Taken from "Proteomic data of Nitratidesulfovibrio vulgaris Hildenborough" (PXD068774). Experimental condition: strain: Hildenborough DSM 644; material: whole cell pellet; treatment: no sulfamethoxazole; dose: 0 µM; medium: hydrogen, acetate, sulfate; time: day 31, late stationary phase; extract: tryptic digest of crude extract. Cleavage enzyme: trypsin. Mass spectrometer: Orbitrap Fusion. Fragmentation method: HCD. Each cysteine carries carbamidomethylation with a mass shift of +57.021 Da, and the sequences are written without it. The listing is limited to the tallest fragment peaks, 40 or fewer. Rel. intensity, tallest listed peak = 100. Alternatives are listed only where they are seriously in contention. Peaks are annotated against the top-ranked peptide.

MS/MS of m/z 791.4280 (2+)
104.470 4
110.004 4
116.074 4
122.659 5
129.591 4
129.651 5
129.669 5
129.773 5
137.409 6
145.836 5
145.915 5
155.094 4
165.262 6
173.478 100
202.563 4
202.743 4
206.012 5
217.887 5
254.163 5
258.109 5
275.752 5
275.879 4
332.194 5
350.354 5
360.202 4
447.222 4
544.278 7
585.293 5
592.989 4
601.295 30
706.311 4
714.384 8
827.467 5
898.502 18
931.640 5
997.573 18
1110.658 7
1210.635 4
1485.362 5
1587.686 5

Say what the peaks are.
258.109 -> int. AGE, 332.194 -> y4, 447.222 -> y5, 544.278 -> y6, 585.293 -> b6, 601.295 -> y7, 714.384 -> y8, 827.467 -> y9, 898.502 -> y10, 997.573 -> y11, 1110.658 -> y12

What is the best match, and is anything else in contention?
VDAGEIVALIGPN[+0.9840]GAGK
Reliability: 0.98

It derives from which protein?
High-affinity branched-chain amino acid ABC transporter, ATP binding protein (DVU_0550, Q72EM7), residues 27 to 43.

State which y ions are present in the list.
y4, y5, y6, y7, y8, y9, y10, y11 and y12.

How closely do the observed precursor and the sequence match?
The error is +0.3 ppm relative to the theoretical m/z of 791.4278.